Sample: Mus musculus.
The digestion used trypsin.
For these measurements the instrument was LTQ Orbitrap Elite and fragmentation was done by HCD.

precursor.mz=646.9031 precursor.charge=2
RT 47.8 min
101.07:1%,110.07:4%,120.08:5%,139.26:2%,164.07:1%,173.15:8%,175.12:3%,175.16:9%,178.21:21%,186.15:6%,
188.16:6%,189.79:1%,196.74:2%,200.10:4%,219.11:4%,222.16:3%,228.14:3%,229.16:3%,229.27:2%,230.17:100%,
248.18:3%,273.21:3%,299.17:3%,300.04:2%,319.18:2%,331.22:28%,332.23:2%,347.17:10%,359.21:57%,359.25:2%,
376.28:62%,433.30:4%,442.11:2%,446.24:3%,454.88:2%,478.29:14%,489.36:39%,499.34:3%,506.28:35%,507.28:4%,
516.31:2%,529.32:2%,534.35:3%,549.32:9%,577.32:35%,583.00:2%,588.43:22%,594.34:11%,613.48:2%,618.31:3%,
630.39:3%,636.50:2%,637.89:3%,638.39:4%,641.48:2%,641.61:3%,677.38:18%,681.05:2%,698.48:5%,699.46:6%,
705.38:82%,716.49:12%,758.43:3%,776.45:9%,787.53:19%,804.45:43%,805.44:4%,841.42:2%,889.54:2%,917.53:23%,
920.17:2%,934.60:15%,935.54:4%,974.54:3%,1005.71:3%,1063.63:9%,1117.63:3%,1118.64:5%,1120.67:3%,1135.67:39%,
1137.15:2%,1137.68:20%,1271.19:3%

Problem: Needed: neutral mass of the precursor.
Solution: Using (m/z − 1.00728) × 2, the mass is 1291.792 Da.

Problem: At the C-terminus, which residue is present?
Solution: It is lysine (K).

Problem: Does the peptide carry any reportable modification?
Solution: Yes, the peptide carries a TMT 6/10/11-plex tag on the N-terminus and a TMT 6/10/11-plex tag on K7.

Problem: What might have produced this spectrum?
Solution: (+229.16)-EFAQVIK(+229.16), 0.99

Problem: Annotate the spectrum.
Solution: 376.28 -> y1+ | 489.36 -> y2+ | 588.43 -> y3+ | 716.49 -> y4+ | 787.53 -> y5+ | 934.60 -> y6+ | 359.21 -> b1+ | 506.28 -> b2+ | 577.32 -> b3+ | 705.38 -> b4+ | 804.45 -> b5+ | 917.53 -> b6+ | 359.25 -> y1-NH3+ | 698.48 -> y4-H2O+ | 699.46 -> y4-NH3+ | 331.22 -> a1+ | 478.29 -> a2+ | 549.32 -> a3+ | 677.38 -> a4+ | 776.45 -> a5+ | 889.54 -> a6+ | 637.89 -> p-H2O++ | 638.39 -> p-NH3++ | 200.10 -> int(AQ) | 219.11 -> int(FA) | 228.14 -> int(QV) | 299.17 -> int(AQV) | 347.17 -> int(FAQ) | 446.24 -> int(FAQV) | 101.07 -> imm Q | 120.08 -> imm F | 230.17 -> tag ion

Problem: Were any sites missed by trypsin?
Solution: None were missed.

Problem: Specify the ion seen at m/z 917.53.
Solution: mz=917.53; ion=b6+; description=the first 6 residues (EFAQVI), charge 1+

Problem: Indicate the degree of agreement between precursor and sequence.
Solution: Using the theoretical m/z of 646.9026, one obtains an error of +0.8 ppm.